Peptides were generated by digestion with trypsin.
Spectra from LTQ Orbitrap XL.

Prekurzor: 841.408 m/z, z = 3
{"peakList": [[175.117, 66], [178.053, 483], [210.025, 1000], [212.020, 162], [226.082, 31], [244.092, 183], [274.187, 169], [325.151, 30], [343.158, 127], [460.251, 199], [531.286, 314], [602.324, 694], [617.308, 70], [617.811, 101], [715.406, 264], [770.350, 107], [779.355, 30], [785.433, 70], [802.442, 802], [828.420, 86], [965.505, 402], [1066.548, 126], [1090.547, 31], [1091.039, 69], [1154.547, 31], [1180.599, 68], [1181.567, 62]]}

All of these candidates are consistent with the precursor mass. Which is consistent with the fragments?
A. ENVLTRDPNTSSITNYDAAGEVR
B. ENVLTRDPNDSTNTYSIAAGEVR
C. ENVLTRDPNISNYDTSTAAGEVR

Chosen: B (ENVLTRDPNDSTNTYSIAAGEVR). b and y ions matched in the spectrum: 9 for A, 16 for B and 9 for C.

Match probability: 99%
Fragment ions: 175.117 y1 +R, 274.187 y2 +V, 460.251 y4 +GE, 531.286 y5 +A, 602.324 y6 +A, 715.406 y7 +I, 802.442 y8 +S, 965.505 y9 +Y, 1066.548 y10 +T, 1180.599 y11 +N, 1090.547 y20^2+, 244.092 b2 +EN, 343.158 b3 +V, 828.420 b7, 1154.547 b10 +PND, 779.355 b14^2+, 226.082 b2-H2O, 325.151 b3-H2O, 770.350 b14-H2O^2+